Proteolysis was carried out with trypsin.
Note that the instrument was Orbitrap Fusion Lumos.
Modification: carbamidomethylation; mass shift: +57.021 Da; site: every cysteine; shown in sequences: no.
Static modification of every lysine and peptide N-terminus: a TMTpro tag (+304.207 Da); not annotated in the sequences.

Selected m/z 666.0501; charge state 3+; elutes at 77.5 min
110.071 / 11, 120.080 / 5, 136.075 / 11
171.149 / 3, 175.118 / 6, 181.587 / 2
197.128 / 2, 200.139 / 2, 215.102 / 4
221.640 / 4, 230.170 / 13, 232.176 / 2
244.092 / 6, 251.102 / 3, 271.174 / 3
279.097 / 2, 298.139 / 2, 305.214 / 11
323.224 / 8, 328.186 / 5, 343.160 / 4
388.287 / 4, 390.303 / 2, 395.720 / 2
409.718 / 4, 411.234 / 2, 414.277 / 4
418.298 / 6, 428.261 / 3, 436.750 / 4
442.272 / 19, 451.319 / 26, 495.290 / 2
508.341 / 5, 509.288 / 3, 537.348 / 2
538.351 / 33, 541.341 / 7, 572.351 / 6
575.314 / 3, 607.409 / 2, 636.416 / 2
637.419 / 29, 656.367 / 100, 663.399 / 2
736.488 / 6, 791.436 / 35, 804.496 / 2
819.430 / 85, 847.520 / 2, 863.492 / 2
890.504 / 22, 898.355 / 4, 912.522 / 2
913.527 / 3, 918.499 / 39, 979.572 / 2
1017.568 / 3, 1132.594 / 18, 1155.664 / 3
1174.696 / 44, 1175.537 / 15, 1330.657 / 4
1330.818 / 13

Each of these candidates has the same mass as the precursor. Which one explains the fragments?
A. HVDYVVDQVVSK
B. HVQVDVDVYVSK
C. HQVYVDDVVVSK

A: HVDYVVDQVVSK.

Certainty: 0.99
Peaks accounted for: 110.071 (immonium H); 136.075 (immonium Y); 215.102 (int VD); 221.640 (b1^2); 244.092 (int DQ); 251.102 (int DY-CO); 271.174 (b2^2); 279.097 (int DY); 305.214 (whole tag); 343.160 (int VDQ); 414.277 (a1); 442.272 (b1); 451.319 (y1); 509.288 (b6^2); 538.351 (y2); 541.341 (b2); 637.419 (y3); 656.367 (b3); 736.488 (y4); 791.436 (a4); 819.430 (b4); 847.520 (y5-NH3); 890.504 (a5); 918.499 (b5); 979.572 (y6); 1017.568 (b6); 1132.594 (b7)